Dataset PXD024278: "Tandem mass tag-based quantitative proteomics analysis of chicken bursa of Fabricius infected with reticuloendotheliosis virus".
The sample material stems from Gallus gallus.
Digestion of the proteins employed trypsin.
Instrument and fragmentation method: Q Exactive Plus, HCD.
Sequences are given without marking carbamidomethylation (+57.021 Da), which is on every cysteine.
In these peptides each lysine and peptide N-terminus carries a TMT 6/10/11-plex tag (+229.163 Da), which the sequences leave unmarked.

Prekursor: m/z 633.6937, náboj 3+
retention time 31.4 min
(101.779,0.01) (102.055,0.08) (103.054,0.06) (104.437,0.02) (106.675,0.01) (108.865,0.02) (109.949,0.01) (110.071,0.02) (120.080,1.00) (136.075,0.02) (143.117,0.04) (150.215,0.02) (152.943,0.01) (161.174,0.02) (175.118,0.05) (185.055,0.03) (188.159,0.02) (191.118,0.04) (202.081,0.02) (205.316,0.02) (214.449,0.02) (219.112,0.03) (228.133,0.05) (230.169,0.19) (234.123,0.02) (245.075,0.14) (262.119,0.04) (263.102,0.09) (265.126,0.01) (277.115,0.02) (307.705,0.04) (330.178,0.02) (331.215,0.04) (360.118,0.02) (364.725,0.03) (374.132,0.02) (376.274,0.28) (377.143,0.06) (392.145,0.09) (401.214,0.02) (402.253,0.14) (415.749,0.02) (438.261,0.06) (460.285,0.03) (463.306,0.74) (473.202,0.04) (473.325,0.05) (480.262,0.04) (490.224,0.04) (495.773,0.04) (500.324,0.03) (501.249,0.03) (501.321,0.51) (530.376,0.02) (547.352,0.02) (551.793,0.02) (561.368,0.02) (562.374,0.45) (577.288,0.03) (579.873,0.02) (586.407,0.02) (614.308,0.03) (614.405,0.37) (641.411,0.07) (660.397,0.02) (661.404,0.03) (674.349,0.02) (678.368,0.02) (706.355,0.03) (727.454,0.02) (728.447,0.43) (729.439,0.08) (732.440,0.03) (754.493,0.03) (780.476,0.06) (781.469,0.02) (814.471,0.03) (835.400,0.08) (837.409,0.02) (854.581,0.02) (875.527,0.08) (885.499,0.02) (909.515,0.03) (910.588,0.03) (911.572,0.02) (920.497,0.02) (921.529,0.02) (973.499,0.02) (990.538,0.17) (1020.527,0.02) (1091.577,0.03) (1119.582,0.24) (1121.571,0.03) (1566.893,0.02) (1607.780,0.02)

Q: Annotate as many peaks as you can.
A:
y1 +K 376.274
y2 +S 463.306
y3 +V 562.374
y5 +FA 780.476
y6 +E 909.515
b1 +T 331.215
b2 +A 402.253
b3 +V 501.321
b4 +L 614.405
b5 +N 728.447
b7 +FD 990.538
b8 +E 1119.582
a3 473.325
a4 586.407
internal-FA-28 191.118
internal-FA 219.112
internal-LN 228.133
internal-NF-28 234.123
internal-DE 245.075
internal-NF 262.119
internal-FD 263.102
internal-EF 277.115
internal-FDE-18 374.132
internal-NFD 377.143
internal-FDE 392.145
internal-LNFD 490.224
E immonium 102.055
F immonium 120.080
whole tag 230.169

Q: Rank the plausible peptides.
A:
1. TAVLNFDEFAVSK - 99%

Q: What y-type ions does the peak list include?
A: y1, y2, y3, y5 and y6.

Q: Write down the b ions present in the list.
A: b1, b2, b3, b4, b5, b7 and b8.

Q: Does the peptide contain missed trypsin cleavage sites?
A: Missed sites: 0.